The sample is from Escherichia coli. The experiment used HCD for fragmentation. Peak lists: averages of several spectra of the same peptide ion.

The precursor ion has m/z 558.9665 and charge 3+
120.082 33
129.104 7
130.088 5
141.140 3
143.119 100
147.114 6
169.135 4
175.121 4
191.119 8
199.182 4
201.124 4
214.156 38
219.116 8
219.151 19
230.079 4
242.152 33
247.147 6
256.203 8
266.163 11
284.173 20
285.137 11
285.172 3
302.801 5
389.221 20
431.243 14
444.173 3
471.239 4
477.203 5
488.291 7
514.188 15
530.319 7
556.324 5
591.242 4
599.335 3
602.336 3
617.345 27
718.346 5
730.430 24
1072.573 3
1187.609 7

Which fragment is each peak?
imm F (120.082); y1-18 (129.104); y1-17 (130.088); a1 (143.119); y1 (147.114); internal AF-28 (191.119); internal LS (201.124); a2 (214.156); internal AF (219.116); internal FV-28 (219.151); internal DN (230.079); b2 (242.152); internal FV (247.147); y2-18 (266.163); y2 (284.173); internal FH (285.137); y2 M+1 (285.172); b3 (389.221); y3 (431.243); internal VDDN (444.173); internal SVFH (471.239); internal FVDD (477.203); b4 (488.291); y5-18 (599.335); y5 (617.345); b6 (718.346); y6 (730.430); y10 (1187.609)

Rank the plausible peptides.
[+57.0215]-IAFVDDNILSVFHK
Posterior probability: 0.99

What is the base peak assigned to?
Ion: a1. m/z: 143.119. Corresponds to the first residue (I), charge 1+, minus CO.

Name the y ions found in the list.
y1, y2, y3, y5, y6 and y10.

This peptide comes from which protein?
Type I restriction enzyme EcoKI endonuclease subunit (hsdR, P08956), residues 72 to 85.

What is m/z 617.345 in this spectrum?
m/z 617.345 is labelled y5, which refers to the last 5 residues (SVFHK), charge 1+.